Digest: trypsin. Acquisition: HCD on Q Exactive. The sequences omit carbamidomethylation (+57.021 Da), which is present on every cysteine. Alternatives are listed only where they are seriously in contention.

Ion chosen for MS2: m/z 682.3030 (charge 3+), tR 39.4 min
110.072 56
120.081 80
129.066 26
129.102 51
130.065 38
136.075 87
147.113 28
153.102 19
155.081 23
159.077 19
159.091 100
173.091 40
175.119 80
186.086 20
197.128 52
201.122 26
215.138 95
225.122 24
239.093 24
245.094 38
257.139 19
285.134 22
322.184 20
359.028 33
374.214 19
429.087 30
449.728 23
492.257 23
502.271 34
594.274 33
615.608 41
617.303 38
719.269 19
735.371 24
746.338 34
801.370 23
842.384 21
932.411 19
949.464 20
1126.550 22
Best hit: EAPM(ox)MDEVLDYDKVM(ox)AR - about even, 45%; else EAPMM(ox)DEVLDYDKVM(ox)AR - about even, 45%
Positional isomers that this scan does not fully resolve.
Neutral mass: 2043.887 Da
Ions assigned (best match):
m/z 136.075: imm. Y
m/z 173.091: a(2)
m/z 175.119: y(1)
m/z 449.728: y(7)++
m/z 492.257: y(4)
m/z 615.608: y(15)+++
m/z 719.269: internal-PM(ox)MDEV
m/z 735.371: y(6)
m/z 949.464: y(8)-CH4SO
m/z 1126.550: y(9)